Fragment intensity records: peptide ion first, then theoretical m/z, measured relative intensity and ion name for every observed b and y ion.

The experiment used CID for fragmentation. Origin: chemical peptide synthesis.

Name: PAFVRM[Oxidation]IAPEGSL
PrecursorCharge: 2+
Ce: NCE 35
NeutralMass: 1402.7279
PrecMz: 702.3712
mz: [415.23, 451.75, 500.28, 502.25, 544.79, 564.80, 571.34, 573.29, 593.31, 618.33, 636.82, 686.37, 718.37, 831.45, 833.41, 902.49, 989.51, 1128.59, 1185.61]
I: [2, 2, 9, 76, 2, 15, 20, 18, 10, 1, 15, 2, 1, 23, 2, 100, 4, 4, 2]
label: ["b4", "b8++", "b9++", "y5", "y10++", "b10++", "b5", "y6", "b11++", "y11++", "b12++", "y7", "b6", "b7", "y8", "b8", "y9", "b10", "b11"]

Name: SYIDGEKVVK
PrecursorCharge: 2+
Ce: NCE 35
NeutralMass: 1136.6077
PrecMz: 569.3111
mz: [246.18, 251.10, 330.21, 345.25, 364.19, 387.72, 397.19, 444.26, 473.34, 479.21, 496.26, 525.80, 602.39, 659.41, 665.28, 774.44, 793.37, 887.52, 892.44, 991.51]
I: [5, 52, 4, 9, 12, 7, 4, 77, 12, 14, 14, 20, 4, 59, 7, 100, 5, 77, 12, 29]
label: ["y2", "b2", "y6++", "y3", "b3", "y7++", "b7++", "y8++", "y4", "b4", "b9++", "y9++", "y5", "y6", "b6", "y7", "b7", "y8", "b8", "b9"]

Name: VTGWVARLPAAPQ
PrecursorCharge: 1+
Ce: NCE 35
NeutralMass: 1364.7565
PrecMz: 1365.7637
mz: [444.22, 483.26, 543.29, 596.34, 614.33, 752.44, 770.43, 823.48, 883.51, 922.55, 980.57, 1051.60, 1108.63, 1122.64, 1165.65, 1219.69, 1266.70]
I: [4, 9, 7, 13, 4, 12, 97, 17, 48, 8, 7, 32, 14, 100, 41, 58, 8]
label: ["b4", "y5", "b5", "y6", "b6", "y7", "b7", "y8", "b8", "y9", "b9", "b10", "y10", "b11", "y11", "b12", "y12"]

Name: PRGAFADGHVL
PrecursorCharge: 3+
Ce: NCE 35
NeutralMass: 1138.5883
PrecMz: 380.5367
mz: [132.10, 184.62, 191.61, 213.13, 231.17, 254.16, 265.15, 270.64, 300.67, 306.16, 311.18, 358.18, 425.25, 443.72, 455.22, 504.75, 521.78, 529.29, 540.28, 600.33, 611.31]
I: [6, 1, 2, 2, 5, 3, 23, 31, 85, 49, 3, 51, 34, 1, 28, 28, 2, 46, 100, 9, 32]
label: ["y1", "y3++", "b4++", "y4++", "y2", "b2", "b5++", "y5++", "b6++", "y6++", "b3", "b7++", "y4", "y9++", "b9++", "b10++", "y10++", "b5", "y5", "b6", "y6"]

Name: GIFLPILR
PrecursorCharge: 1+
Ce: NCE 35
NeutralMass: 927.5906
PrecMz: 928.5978
mz: [288.20, 318.18, 431.27, 498.34, 528.32, 611.42, 641.40, 754.49, 758.49, 871.58]
I: [11, 50, 22, 100, 57, 37, 78, 33, 43, 4]
label: ["y2", "b3", "b4", "y4", "b5", "y5", "b6", "b7", "y6", "y7"]

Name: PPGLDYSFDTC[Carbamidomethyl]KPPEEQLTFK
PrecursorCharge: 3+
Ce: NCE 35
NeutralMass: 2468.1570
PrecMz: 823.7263
mz: [294.18, 365.22, 383.21, 395.23, 480.25, 544.78, 608.83, 636.37, 643.31, 688.85, 691.31, 730.34, 739.37, 765.41, 788.36, 796.88, 852.88, 870.42, 877.41, 894.46, 913.94, 917.40, 981.43, 991.51, 992.44, 995.47, 1037.97, 1052.98, 1088.56, 1093.48, 1109.52, 1138.03, 1186.56, 1216.66, 1253.51, 1381.61]
I: [2, 1, 3, 2, 8, 54, 3, 3, 4, 1, 2, 5, 26, 4, 2, 2, 1, 1, 5, 2, 1, 3, 3, 16, 34, 13, 3, 5, 100, 5, 1, 6, 9, 3, 15, 17]
label: ["y2", "b4", "y6++", "y3", "b5", "y9++", "y10++", "y5", "b6", "y11++", "b12++", "b7", "y12++", "y6", "b14++", "y13++", "b15++", "y14++", "b8", "y7", "y15++", "b16++", "b17++", "y8", "b9", "y16++", "b18++", "y17++", "y9", "b10", "y18++", "y19++", "y20++", "y10", "b11", "b12"]

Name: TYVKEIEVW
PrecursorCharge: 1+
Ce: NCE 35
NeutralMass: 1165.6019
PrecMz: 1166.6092
mz: [492.28, 621.32, 734.41, 803.43, 863.45, 902.50, 962.52]
I: [2, 8, 17, 6, 21, 2, 100]
label: ["b4", "b5", "b6", "y6", "b7", "y7", "b8"]